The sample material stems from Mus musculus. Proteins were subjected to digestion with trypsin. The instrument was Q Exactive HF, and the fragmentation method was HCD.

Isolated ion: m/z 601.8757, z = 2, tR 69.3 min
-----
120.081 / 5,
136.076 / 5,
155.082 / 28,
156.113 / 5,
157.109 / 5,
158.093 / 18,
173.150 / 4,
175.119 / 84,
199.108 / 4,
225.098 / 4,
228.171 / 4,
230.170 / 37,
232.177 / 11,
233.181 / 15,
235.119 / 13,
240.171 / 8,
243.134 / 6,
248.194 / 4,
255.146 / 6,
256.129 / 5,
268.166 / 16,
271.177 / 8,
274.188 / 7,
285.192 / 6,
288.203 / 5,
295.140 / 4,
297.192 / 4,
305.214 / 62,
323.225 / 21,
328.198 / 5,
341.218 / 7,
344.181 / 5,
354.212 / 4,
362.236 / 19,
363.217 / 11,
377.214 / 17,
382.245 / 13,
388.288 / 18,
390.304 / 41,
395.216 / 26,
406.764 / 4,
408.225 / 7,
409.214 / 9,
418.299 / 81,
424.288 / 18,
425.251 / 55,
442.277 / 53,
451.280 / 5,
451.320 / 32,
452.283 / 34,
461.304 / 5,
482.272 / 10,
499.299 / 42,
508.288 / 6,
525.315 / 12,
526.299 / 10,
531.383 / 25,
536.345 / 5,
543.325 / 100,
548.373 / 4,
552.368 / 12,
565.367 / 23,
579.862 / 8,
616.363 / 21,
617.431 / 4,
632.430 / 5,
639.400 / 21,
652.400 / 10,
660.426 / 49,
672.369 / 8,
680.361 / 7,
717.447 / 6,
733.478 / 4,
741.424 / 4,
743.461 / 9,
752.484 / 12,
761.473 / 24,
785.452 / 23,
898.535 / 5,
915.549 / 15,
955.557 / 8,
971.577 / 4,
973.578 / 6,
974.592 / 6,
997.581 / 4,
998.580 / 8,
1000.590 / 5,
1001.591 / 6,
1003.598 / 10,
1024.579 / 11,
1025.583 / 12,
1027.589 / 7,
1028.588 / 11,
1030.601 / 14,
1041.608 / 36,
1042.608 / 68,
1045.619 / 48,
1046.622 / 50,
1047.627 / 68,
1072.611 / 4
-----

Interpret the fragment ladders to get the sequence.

With a charge of 2+, the precursor at m/z 601.8757 amounts to 1201.737 Da as a neutral molecule.

With water plus a proton (19.018) as the starting point, the y ladder from the C-terminus reads:
y1 175.119: +156.101 = R
y2 288.203: +113.084 = L/I
y4 442.277: +154.074 = possibly G + P (order not shown)
y5 543.325: +101.048 = T
y6 672.369: +129.044 = E
y7 785.452: +113.083 = L/I
From the end of the y ladder to the whole peptide (MH+): 417.29 = L/I with the terminal +304.21

For the b series, read from the N-terminus and start from a proton (1.007):
b1 418.299: +417.292 = L/I with the terminal +304.21
b2 531.383: +113.084 = L/I
b3 660.426: +129.043 = E
b4 761.473: +101.047 = T
b6 915.549: +154.076 = possibly G + P (order not shown)
Subtract the last b ion from the whole peptide (MH+, less water): 269.18 = possibly L/I + R (order not shown)

That gives (tmtpro)-LLET{154.076}LR; these steps do not settle the rest. Leu and Ile weigh the same, so both are written L.

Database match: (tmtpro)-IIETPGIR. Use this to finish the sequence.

154.076 Da is PG, whose residues add up to 154.074.
Its calculated mass is 1201.736 Da, and the precursor gives 1201.737.

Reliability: 99%
Peaks accounted for:
157.109: y1-H2O
158.093: y1-NH3
175.119: y1
256.129: internal TPG
268.166: internal PGI
271.177: y2-NH3
288.203: y2
305.214: whole tag
328.198: y3-NH3
344.181: internal IET
390.304: a1
418.299: b1
425.251: y4-NH3
442.277: y4
525.315: y5-H2O
526.299: y5-NH3
531.383: b2
543.325: y5
632.430: a3
660.426: b3
672.369: y6
733.478: a4
743.461: b4-H2O
761.473: b4
785.452: y7
915.549: b6